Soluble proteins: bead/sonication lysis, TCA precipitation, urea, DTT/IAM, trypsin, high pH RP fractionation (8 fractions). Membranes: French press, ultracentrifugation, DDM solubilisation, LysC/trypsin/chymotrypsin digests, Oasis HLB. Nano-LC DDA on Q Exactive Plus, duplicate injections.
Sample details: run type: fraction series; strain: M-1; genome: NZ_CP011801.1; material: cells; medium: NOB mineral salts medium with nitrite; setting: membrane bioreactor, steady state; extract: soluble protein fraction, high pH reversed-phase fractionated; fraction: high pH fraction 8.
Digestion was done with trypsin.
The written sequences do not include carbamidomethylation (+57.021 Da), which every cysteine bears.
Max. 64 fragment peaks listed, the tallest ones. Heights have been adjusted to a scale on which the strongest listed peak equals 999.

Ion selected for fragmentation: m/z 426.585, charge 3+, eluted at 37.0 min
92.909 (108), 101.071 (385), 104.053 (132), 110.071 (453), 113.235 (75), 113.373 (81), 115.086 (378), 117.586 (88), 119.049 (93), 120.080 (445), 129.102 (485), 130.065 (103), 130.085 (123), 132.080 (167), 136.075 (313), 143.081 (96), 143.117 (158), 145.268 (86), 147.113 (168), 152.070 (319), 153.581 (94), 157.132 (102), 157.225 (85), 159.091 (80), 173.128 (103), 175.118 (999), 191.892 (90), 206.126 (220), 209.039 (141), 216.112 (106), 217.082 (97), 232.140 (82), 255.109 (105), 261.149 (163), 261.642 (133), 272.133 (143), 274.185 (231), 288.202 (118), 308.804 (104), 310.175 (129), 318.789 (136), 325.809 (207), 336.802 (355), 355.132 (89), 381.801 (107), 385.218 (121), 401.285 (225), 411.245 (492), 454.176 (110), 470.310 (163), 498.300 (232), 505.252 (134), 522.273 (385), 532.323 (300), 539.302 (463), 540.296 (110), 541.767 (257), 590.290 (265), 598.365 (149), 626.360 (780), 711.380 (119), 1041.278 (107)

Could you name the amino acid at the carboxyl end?
Arginine, symbol R.

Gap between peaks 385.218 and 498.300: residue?
The gap is 113.082, which matches leucine or isoleucine (L/I), residue mass 113.084.

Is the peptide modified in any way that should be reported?
Nope.

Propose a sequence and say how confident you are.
{"DRLLAGLQHVR": "99%"}

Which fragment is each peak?
y1 175.118
b6 626.360
y3 411.245
y4 539.302
Imm-H 110.071
Imm-Q 101.071
y4-NH3 522.273
b4 498.300
y2 274.185
y3^2 206.126
a6 598.365
b2 272.133
y4-NH3^2 261.642
b3 385.218
b2-NH3 255.109

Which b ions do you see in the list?
b2, b3, b4 and b6.

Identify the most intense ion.
m/z 175.118 corresponds to y1, i.e. the last residue (R), charge 1+.